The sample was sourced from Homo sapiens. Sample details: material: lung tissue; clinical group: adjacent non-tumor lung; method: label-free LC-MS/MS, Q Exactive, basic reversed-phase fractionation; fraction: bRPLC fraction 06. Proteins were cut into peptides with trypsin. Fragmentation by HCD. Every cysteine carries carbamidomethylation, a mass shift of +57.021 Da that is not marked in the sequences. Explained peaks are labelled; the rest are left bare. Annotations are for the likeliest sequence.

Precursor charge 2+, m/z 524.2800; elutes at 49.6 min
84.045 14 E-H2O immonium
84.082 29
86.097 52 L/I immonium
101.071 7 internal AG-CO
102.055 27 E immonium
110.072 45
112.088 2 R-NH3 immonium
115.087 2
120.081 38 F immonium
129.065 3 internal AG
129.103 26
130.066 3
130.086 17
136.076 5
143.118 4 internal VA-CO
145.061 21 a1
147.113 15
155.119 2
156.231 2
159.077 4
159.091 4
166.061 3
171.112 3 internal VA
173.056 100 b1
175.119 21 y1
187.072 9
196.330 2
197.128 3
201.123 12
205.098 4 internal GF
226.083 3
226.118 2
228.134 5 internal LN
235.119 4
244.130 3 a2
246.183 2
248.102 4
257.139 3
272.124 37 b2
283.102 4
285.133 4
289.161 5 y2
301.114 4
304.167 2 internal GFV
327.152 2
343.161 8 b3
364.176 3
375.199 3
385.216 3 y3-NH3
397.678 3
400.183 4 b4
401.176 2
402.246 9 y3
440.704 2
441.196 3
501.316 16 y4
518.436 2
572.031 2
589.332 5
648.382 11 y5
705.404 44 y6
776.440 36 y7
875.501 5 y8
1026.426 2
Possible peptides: {"[Carbamyl]-EVAGFVLNR": 0.90}
Chemical formula: C46H74N14O14; Theoretical neutral mass: 1046.5509 Da; Intensity explained: 67%; Bonds covered: 8 of 8; Protein match: Lambda-crystallin homolog (CRYL1, Q9Y2S2); Order not shown by the fragments: none